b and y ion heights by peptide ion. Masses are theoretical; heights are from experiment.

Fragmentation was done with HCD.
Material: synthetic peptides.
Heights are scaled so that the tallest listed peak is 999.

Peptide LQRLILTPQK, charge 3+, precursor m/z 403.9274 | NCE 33
147.113 117 y1
186.616 64 y3++
199.629 108 b3++
237.140 11 y4++
242.150 33 b2
256.171 80 b4++
275.171 138 y2
312.713 33 b5++
372.224 999 y3
398.251 499 b3
419.779 9 b7++
473.272 256 y4
484.816 33 y8++
511.335 550 b4
548.846 170 y9++
586.356 111 y5
624.419 563 b5
699.440 17 y6
737.503 151 b6
812.524 11 y7
838.551 33 b7

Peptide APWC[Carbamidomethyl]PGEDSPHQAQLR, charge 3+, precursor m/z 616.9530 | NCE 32
169.097 120 b2
175.119 50 y1
288.203 17 y2
355.176 65 b3
376.712 93 y6++
416.262 34 y3
425.238 65 y7++
468.754 54 y8++
487.299 100 y4
515.207 82 b4
526.268 39 y9++
590.789 13 y10++
615.357 132 y5
619.300 114 y11++
667.826 999 y12++
681.780 13 b12++
747.841 315 y13++
752.416 62 y6
840.881 76 y14++
849.469 130 y7
936.501 99 y8
1051.528 50 y9
1180.571 16 y10
1237.592 35 y11
1334.645 104 y12

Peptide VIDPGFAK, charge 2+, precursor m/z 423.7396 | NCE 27
147.113 13 y1
213.160 206 b2
218.150 35 y2
260.150 23 y5++
317.663 9 y6++
328.187 77 b3
365.218 26 y3
374.205 11 y7++
422.240 46 y4
519.293 999 y5
629.329 2 b6
634.320 539 y6
700.366 1 b7
747.404 132 y7

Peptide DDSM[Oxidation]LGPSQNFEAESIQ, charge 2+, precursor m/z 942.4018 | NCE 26
147.076 999 y1
231.061 26 b2
260.160 336 y2
318.093 48 b3
347.193 114 y3
465.129 239 b4
476.235 67 y4
547.272 73 y5
578.213 255 b5
635.234 215 b6
676.315 40 y6
819.319 46 b8
823.383 24 y7
937.426 24 y8
947.378 73 b9
1061.420 86 b10
1065.485 18 y9
1208.489 88 b11
1249.570 73 y11
1306.591 111 y12
1337.531 74 b12
1408.568 33 b13

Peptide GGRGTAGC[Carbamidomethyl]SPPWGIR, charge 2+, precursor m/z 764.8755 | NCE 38
115.050 55 b2
175.119 999 y1
271.151 293 b3
288.203 127 y2
345.224 180 y3
500.258 103 b6
557.279 133 b7
628.357 152 y5
725.409 726 y6
804.342 567 b9
812.441 318 y7
972.472 161 y8
1029.493 541 y9
1100.531 361 y10
1201.578 128 y11
1241.548 259 b13
1258.600 428 y12
1354.632 140 b14

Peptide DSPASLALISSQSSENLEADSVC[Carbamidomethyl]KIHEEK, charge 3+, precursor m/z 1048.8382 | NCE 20
371.156 68 b4
458.188 87 b5
642.309 201 b7
755.393 174 b8
836.404 56 y14++
868.477 226 b9
944.441 131 y16++
955.509 115 b10
987.957 95 y17++
1051.987 130 y18++
1095.503 583 y19++
1139.019 999 y20++
1195.561 644 y21++
1252.103 402 y22++
1287.621 566 y23++
1387.679 145 y25++

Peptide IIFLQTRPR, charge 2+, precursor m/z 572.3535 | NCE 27
175.119 528 y1
227.175 854 b2
272.172 609 y2
374.244 550 b3
459.269 999 y7++
487.328 139 b4
515.811 377 y8++
529.320 211 y4
615.386 134 b5
657.379 337 y5
872.535 450 b7
917.532 639 y7